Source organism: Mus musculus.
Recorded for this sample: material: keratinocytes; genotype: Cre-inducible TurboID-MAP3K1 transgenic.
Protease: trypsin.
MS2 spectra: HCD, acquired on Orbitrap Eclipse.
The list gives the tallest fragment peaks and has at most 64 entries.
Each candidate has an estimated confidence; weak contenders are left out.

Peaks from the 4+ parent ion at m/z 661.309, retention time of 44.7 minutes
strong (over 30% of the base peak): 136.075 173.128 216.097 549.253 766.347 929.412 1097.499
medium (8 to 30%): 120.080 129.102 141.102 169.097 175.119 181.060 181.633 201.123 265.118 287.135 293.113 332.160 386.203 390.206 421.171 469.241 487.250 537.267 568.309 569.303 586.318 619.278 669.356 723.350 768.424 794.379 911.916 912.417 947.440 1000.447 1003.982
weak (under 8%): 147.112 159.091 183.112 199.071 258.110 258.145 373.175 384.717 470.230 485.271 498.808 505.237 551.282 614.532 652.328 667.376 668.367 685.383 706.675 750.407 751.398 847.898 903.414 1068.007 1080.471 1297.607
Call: SQYEQLAEQNRK(cm)DAEAWFNEK
Probability: 35%
Next best: anything else, probability 65%
Observed mass: 2641.207 Da
Fragment annotation: y1 at 147.112; y4 at 537.267; y5 at 723.350; y6 at 794.379; y14++ at 911.916; y15++ at 947.440; y16++ at 1003.982; y17++ at 1068.007; b2 at 216.097; y1-H2O at 129.102; y2-H2O at 258.145; y3-NH3 at 373.175; y14-NH3++ at 903.414; b2-NH3 at 199.071; QYE internal at 421.171; imm(F) at 120.080; imm(Y) at 136.075; imm(W) at 159.091; y14++ 13C at 912.417